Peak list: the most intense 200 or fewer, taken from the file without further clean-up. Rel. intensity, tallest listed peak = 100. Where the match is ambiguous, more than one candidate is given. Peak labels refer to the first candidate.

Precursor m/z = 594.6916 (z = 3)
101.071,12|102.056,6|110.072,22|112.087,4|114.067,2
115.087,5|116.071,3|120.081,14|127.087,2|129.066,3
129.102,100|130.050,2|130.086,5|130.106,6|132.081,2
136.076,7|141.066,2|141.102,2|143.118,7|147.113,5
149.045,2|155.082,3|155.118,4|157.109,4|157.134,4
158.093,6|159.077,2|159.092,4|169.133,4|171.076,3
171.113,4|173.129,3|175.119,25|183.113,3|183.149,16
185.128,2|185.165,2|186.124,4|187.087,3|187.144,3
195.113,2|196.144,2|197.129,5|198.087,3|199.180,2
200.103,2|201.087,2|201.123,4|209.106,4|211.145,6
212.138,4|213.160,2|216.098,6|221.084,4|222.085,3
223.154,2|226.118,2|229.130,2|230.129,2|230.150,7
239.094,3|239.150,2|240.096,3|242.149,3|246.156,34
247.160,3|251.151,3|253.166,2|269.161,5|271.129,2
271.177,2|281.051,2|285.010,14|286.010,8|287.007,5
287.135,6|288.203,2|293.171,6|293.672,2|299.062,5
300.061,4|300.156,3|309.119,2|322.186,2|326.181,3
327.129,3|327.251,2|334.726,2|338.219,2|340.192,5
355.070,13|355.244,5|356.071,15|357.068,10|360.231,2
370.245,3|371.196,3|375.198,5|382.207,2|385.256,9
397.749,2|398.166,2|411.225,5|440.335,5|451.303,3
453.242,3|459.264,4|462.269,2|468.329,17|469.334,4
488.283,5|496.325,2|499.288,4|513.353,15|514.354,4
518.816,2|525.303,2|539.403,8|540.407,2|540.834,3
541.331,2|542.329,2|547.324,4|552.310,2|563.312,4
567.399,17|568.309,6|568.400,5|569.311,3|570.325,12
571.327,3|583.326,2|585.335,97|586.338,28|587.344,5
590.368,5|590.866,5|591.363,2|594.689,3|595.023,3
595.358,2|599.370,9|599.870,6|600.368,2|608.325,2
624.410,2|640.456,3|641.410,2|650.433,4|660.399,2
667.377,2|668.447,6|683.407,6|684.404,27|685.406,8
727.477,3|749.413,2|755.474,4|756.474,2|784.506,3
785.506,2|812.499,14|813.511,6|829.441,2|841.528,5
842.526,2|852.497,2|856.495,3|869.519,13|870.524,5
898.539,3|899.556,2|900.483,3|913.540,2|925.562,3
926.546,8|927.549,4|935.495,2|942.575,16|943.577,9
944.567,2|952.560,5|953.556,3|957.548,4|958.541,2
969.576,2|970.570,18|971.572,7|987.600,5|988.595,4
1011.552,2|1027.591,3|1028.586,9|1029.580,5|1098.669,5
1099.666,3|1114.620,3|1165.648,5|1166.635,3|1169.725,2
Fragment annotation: y5 585.335; y2 246.156; y5 M+1 586.338; y6 684.404; y1 175.119; b10 970.570; b5 567.399; b4 468.329; a10 942.575; internal-PL-CO 183.149; b8 812.499; b2-NH3 2+ 120.081; b9 869.519; b12 2+ 599.370; a10 M+1 943.577; y6 M+1 685.406; a5 539.403; internal-TK 230.150; b10 M+1 971.572; b12 2+ M+1 599.870; internal-GGT 216.098; immonium E 102.056; y1-NH3 158.093; y5 2+ 293.171; y5-NH3 568.309; b6 668.447; internal-PL 211.145; b3 355.244; b12-H2O 2+ M+1 590.866; a9 841.528; b10-H2O 952.560; y4 488.283; b12-H2O 2+ 590.368; y5 M+2 587.344; internal-VP 197.129; b9 M+1 870.524; b11 1098.669; internal-PLEA 411.225; b5 M+1 568.400; y3 375.198; a4 440.335; b7 755.474; b4 M+1 469.334; b6-H2O 650.433; internal-TK-H2O 212.138; immonium R-NH3 112.087; y1-H2O 157.109; internal-VT 201.123; internal-VP-CO 169.133; b11 M+1 1099.666; y2 M+1 247.160; b10-H2O M+1 953.556; precursor 3+ M+1 595.023; internal-VT-H2O 183.113; internal-VT-CO 173.129; precursor 3+ 594.689; a8 784.506; y11 1114.620; b11-H2O 2+ 540.834; y5-NH3 M+1 569.311; b4-NH3 451.303; internal-GGT-H2O 198.087; y10 1027.591; b11-H2O 2+ M+1 541.331; b2-NH3 239.150; a9 M+1 842.526; y2-NH3 229.130; y8 913.540; b9-NH3 852.497; y5 2+ M+1 293.672; internal-GT 159.077; a5 M+1 540.407; internal-VL-CO 185.165; a3 327.251; b6 2+ 334.726; b12 2+ M+2 600.368; b8-H2O 2+ 397.749; b7 M+1 756.474; internal-EA 201.087; y6-NH3 667.377; internal-VL 213.160; precursor 3+ M+2 595.358; b12-H2O 2+ M+2 591.363; b3-NH3 338.219; a8 M+1 785.506; internal-GT-H2O 141.066
Peptide call: RVVLVTSGGTKVPLEAR
How sure: 0.99
Modifications: none
Chemical formula: C78H140N24O23
Intensity explained: 53%
Source protein: Phosphopantothenate--cysteine ligase (PPCS, Q9HAB8)
Location: 36-52
Residues whose order the peaks leave open: R1-V3
Further peaks fit a co-eluting peptide: KAAVEALQSQALHATSQQPLRK, charge 4, m/z 594.58; its peaks: y1 147.113; b3 271.177; b4 370.245; b5 499.288; y4 513.353; b6 570.325; y5 641.410; b7 683.407; y7 856.495; y8 957.548; y9 1028.586; y10 1165.648

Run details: The sample comes from Homo sapiens. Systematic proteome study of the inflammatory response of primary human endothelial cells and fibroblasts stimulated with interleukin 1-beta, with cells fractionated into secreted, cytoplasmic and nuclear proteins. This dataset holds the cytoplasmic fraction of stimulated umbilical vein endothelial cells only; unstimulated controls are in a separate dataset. Recorded for this sample: strain: HUVEC (primary human umbilical vein endothelial cells); material: endothelial cells; treatment: interleukin 1-beta; extract: cytoplasmic fraction; method: Q Exactive, data-dependent acquisition, label-free. The proteins were cleaved with trypsin. Precursor fragmentation: HCD.